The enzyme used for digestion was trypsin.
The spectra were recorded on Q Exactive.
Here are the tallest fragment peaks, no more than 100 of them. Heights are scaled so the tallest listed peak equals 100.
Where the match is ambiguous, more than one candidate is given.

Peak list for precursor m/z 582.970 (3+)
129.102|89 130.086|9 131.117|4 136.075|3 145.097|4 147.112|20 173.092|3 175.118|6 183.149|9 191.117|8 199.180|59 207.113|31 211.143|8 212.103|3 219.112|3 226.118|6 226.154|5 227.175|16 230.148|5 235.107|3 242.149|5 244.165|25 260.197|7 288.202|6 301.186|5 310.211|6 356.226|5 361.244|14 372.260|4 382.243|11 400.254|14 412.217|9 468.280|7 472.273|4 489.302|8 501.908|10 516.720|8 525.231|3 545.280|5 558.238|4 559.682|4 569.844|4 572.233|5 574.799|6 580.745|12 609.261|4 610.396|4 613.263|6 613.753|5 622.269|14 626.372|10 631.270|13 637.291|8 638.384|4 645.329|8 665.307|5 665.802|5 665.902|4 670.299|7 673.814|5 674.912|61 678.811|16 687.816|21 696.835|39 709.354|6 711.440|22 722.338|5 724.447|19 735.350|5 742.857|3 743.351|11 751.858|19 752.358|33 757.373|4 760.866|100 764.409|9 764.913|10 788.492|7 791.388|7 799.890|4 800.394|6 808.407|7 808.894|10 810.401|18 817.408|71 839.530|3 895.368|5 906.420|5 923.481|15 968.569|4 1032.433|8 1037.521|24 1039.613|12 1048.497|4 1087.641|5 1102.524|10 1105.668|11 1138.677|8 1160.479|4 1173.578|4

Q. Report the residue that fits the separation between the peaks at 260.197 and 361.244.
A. gap=101.047; residue=threonine (T); residue mass=101.048

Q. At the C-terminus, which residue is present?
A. Lysine (K).

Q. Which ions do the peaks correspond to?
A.
| m/z | ion |
|---|---|
| 147.112 | y1 |
| 260.197 | y2 |
| 361.244 | y3 |
| 489.302 | y4 |
| 645.329 | y10 2+ |
| 696.835 | y11 2+ |
| 760.866 | y12 2+ |
| 817.408 | y13 2+ |
| 227.175 | b2 |
| 129.102 | y1-H2O |
| 130.086 | y1-NH3 |
| 472.273 | y4-NH3 |
| 751.858 | y12-H2O 2+ |
| 752.358 | y12-NH3 2+ |
| 808.407 | y13-H2O 2+ |
| 808.894 | y13-NH3 2+ |
| 735.350 | b12-H2O 2+ |
| 199.180 | a2 |
| 136.075 | immonium Y |

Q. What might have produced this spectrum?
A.
1) ILQCYRENTHQTLK (99%)

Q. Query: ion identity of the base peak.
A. Assignment for m/z 760.866: y12 2+, i.e. the last 12 residues (QCYRENTHQTLK), charge 2+.